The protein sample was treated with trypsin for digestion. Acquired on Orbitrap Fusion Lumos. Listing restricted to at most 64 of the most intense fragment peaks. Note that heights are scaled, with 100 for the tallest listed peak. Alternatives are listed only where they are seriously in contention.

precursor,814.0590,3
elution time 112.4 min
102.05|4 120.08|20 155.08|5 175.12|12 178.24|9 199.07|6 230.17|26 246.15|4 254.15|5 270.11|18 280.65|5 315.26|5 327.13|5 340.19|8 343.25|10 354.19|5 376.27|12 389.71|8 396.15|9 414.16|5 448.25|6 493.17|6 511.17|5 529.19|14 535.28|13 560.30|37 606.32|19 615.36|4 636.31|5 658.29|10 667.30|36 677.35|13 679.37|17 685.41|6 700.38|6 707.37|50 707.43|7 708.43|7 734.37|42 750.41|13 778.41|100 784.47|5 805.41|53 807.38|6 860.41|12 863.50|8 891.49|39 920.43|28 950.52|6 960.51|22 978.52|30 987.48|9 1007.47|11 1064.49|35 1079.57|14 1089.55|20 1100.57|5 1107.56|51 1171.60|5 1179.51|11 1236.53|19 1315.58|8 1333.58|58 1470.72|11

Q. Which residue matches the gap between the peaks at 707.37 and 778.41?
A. gap=71.04; residue=alanine (A); residue mass=71.04

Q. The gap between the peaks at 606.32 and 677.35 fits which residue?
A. Here the gap is 71.03, a match for alanine (A) with its residue mass of 71.04.

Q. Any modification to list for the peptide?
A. The answer is yes: a TMT 6/10/11-plex tag on the N-terminus, carbamidomethylation on C3 and deamidation on N11.

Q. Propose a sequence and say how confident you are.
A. (tmt)-IGC(cam)FALSEPGN(deam)GSDAGAASTTAR (0.99)

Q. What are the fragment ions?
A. imm(E) 102.05 | imm(F) 120.08 | PG internal 155.08 | y1 175.12 | whole tag 230.17 | y2 246.15 | PGN(deam) internal 270.11 | a1 315.26 | PGN(deam)G internal 327.13 | b1 343.25 | PGN(deam)GS internal 414.16 | y4 448.25 | PGN(deam)GSD internal 529.19 | y5 535.28 | b3 560.30 | y6 606.32 | y15-18^2+ 658.29 | y15^2+ 667.30 | y7 677.35 | a4 679.37 | b4 707.37 | y8 734.37 | a5 750.41 | b5 778.41 | y9 805.41 | a6 863.50 | b6 891.49 | y10 920.43 | a7 950.52 | b7-18 960.51 | b7 978.52 | y11 1007.47 | y12 1064.49 | a8 1079.57 | b8-18 1089.55 | b8 1107.56 | y13 1179.51 | y14 1236.53 | y15-18 1315.58 | y15 1333.58

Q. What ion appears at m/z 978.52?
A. The peak at m/z 978.52 is b7: the first 7 residues (IGCFALS), charge 1+.

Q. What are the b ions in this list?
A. b1, b3, b4, b5, b6, b7 and b8.

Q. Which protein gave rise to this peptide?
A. short-chain acyl-CoA dehydrogenase (ACADS, A0ABI7YVI9), residues 177 to 199.